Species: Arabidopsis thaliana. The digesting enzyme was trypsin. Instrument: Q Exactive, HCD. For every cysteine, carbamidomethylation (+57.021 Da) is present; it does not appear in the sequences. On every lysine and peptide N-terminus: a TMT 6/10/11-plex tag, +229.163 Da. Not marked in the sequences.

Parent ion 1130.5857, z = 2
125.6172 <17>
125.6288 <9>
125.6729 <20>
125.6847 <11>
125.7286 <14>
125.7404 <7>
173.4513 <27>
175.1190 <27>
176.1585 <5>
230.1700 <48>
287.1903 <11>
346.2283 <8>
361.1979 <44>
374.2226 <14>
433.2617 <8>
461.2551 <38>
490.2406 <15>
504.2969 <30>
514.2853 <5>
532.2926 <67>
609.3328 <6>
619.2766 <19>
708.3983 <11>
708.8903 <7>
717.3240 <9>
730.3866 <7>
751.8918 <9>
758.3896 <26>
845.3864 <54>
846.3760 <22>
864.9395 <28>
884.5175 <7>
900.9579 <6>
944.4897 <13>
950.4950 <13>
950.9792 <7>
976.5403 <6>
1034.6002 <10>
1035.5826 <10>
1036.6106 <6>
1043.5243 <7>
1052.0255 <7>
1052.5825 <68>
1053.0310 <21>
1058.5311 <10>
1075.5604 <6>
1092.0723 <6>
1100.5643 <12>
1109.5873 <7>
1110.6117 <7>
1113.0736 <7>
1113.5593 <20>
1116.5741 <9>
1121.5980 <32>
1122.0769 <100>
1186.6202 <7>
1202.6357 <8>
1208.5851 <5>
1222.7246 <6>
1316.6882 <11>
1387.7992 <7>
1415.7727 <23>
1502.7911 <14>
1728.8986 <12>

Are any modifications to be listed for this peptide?
No modifications to list.

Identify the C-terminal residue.
R (arginine).

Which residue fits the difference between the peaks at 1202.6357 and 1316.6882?
The step is 114.0525; asparagine (N) has residue mass 114.0429 and matches it.

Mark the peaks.
y1 +R: 175.1190
y2 +W: 361.1979
y3 +E: 490.2406
y4 +E: 619.2766
y6 +PE: 845.3864
y7 +K: 1202.6357
y8 +N: 1316.6882
y10 +SV: 1502.7911
y10++: 751.8918
y12 +PE: 1728.8986
y12++: 864.9395
b1 +G: 287.1903
b2 +S: 374.2226
b3 +S: 461.2551
b4 +A: 532.2926
b6 +PE: 758.3896
b8 +SV: 944.4897
b9 +N: 1058.5311
b10 +K: 1415.7727
b10++: 708.3983
b14++: 950.4950
b15++ +W: 1043.5243
b4-H2O: 514.2853
a2: 346.2283
a3: 433.2617
a4: 504.2969
a10: 1387.7992
prec-NH3++: 1122.0769
whole tag: 230.1700

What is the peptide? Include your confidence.
GSSAPESVNKPEEEWR
Match probability: 99%

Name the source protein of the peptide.
Peptide methionine sulfoxide reductase B2, chloroplastic (MSRB2, Q9C5C8), residues 66 to 81 (shared; other genes: 3).

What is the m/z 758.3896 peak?
m/z 758.3896, ion b6, the first 6 residues (GSSAPE), charge 1+.